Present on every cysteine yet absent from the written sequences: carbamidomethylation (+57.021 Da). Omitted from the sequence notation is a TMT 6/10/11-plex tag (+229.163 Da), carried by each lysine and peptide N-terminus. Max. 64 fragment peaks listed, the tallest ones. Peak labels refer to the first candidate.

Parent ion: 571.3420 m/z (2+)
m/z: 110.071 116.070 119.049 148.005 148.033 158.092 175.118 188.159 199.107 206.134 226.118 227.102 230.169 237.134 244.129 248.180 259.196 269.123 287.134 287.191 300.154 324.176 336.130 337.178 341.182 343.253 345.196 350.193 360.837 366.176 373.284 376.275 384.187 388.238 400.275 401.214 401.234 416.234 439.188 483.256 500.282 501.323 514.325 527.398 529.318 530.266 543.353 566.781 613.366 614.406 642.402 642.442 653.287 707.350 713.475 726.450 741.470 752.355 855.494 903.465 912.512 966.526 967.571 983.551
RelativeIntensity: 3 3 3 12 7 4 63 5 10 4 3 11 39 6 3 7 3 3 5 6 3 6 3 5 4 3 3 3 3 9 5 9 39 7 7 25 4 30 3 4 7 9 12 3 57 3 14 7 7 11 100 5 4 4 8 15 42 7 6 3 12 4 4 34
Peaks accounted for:
* 175.118 = y1 +R
* 401.214 = y3 +PE
* 500.282 = y4 +V
* 613.366 = y5 +L
* 726.450 = y6 +L
* 855.494 = y7 +E
* 287.191 = b1 +G
* 416.234 = b2 +E
* 529.318 = b3 +L
* 642.402 = b4 +L
* 741.470 = b5 +V
* 967.571 = b7 +PE
* 158.092 = y1-NH3
* 287.134 = y2-NH3
* 384.187 = y3-NH3
* 483.256 = y4-NH3
* 259.196 = a1
* 388.238 = a2
* 501.323 = a3
* 614.406 = a4
* 713.475 = a5
* 199.107 = int PE-CO
* 227.102 = int PE
* 230.169 = cleaved tag
Call: GELLVPER, almost certain, 99%
Monoisotopic mass: 1140.6706 Da; Precursor mass error: -1.0 ppm; Bond coverage: 6 of 7; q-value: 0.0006; Observed mass: 1140.669 Da

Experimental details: Protease for the digest: trypsin. Spectrometer: Orbitrap Fusion Lumos.